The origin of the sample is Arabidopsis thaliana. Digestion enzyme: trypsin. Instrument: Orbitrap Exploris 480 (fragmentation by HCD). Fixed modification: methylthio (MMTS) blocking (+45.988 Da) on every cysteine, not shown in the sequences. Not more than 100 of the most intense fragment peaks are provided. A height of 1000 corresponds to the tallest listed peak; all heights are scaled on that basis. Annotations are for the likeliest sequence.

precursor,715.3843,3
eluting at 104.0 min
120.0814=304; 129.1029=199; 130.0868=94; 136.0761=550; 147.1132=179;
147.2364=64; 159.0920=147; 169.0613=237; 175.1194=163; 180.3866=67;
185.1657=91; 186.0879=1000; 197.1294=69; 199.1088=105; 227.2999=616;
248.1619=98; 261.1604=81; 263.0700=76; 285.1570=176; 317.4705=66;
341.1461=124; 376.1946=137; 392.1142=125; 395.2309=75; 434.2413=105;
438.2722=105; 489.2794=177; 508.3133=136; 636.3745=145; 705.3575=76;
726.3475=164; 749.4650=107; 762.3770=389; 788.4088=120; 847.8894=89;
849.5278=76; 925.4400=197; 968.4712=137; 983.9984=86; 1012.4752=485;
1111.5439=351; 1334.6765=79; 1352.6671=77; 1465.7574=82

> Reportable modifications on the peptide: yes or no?
No, none.

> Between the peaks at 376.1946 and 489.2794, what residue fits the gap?
The distance between the peaks is 113.0848, which fits the residue mass of leucine or isoleucine (L/I), 113.0841.

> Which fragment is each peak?
175.12 [y1+], 376.19 [y3+], 489.28 [y4+], 705.36 [y6+], 762.38 [y7+], 925.44 [y8+], 1012.48 [y9+], 1111.54 [y10+], 1465.76 [y13+], 186.09 [b2+], 285.16 [b3+], 1334.68 [y12-H2O+], 169.06 [b2-NH3+], 197.13 [internal VP], 199.11 [internal PT], 395.23 [internal VPTP], 438.27 [internal PVLQ], 508.31 [internal PTPVL], 636.37 [internal PTPVLQ], 136.08 [immonium Y]

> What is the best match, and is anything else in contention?
GQVPTPVLQIVSYGSEISNR - 99%

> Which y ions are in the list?
y1, y3, y4, y6, y7, y8, y9, y10 and y13.